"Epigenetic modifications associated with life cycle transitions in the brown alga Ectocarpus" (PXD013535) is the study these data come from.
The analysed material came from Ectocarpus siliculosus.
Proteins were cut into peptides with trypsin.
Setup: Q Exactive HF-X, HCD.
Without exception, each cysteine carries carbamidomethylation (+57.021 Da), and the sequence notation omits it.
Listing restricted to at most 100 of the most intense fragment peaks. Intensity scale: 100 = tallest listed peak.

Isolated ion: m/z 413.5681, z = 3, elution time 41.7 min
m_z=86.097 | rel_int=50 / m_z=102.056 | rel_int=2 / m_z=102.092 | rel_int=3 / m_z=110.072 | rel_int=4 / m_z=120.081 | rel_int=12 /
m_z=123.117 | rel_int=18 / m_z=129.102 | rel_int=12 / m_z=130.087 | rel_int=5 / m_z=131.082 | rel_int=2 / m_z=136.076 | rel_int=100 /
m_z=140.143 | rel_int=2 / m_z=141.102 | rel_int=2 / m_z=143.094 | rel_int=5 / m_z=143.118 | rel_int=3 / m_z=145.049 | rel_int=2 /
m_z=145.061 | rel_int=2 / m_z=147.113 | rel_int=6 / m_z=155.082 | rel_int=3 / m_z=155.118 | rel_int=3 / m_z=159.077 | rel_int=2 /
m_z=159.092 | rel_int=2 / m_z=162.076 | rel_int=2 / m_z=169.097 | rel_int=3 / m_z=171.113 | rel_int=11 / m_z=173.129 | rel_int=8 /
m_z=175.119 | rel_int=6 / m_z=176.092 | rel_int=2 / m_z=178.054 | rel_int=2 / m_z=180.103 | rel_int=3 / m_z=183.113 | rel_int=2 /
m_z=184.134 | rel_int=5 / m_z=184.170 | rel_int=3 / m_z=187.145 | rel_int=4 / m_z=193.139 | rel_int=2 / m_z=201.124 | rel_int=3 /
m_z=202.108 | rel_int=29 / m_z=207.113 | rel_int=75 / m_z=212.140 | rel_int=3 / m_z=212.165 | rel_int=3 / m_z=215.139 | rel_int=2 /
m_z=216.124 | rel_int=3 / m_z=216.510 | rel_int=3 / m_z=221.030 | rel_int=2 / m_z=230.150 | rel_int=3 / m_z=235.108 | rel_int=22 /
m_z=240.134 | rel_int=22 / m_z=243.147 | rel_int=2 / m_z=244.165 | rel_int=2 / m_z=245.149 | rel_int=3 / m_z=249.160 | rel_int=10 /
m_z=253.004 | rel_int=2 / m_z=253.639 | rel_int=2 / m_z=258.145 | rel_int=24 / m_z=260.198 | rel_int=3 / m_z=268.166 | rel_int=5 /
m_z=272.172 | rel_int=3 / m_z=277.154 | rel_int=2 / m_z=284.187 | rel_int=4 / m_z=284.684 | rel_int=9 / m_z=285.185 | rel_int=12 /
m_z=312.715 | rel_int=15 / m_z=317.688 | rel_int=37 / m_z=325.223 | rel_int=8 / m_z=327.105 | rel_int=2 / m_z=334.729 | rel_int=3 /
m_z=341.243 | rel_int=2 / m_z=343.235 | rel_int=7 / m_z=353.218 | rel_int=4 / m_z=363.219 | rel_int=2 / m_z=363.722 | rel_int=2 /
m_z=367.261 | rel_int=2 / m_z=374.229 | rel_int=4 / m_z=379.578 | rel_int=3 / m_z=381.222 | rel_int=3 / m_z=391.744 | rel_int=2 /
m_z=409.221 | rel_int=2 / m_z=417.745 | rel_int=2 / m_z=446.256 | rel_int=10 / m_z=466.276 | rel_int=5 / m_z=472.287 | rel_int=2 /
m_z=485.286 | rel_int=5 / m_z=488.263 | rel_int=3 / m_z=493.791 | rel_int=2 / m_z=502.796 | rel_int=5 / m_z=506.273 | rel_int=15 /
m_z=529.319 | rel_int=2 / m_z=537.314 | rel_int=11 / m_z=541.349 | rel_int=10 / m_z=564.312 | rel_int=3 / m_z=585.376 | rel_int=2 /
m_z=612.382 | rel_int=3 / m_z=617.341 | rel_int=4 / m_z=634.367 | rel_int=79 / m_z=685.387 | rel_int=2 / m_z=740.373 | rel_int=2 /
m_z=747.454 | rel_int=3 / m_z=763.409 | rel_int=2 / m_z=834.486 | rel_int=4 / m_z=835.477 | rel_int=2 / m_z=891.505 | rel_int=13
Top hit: AYLGSLPAYRK
Estimated confidence: 0.99
Molecular formula: C58H91N15O15 | Precursor mass error: +0.5 ppm | Explained intensity: 66% | Backbone bonds with an ion: 8 of 10 | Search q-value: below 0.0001 | Protein: Photosystem I reaction center subunit XI (psaL, D1J7C4) | Position in protein: 29-39 | Taxon: Ectocarpus siliculosus | Precursor neutral mass: 1237.682 Da | Order taken from the database: A1-Y2, Y9-R10
Fragment annotation: 86.10 -> immonium L/I; 129.10 -> y1-H2O; 130.09 -> y1-NH3; 136.08 -> immonium Y; 141.10 -> int PA-CO; 143.12 -> int LG-CO; 145.06 -> int GS; 147.11 -> y1; 169.10 -> int PA; 171.11 -> int LG; 173.13 -> int SL-CO; 183.11 -> int SL-H2O; 201.12 -> int SL; 207.11 -> a2; 235.11 -> b2; 240.13 -> int LGS-H2O; 249.16 -> int YL-CO; 258.15 -> int LGS; 277.15 -> int YL; 317.69 -> y5++; 374.23 -> y6++; 417.75 -> y7++; 446.26 -> y8++; 466.28 -> y3; 488.26 -> int PAYR; 493.79 -> y9-H2O++; 502.80 -> y9++; 537.31 -> y4; 617.34 -> y5-NH3; 634.37 -> y5; 747.45 -> y6; 834.49 -> y7; 891.51 -> y8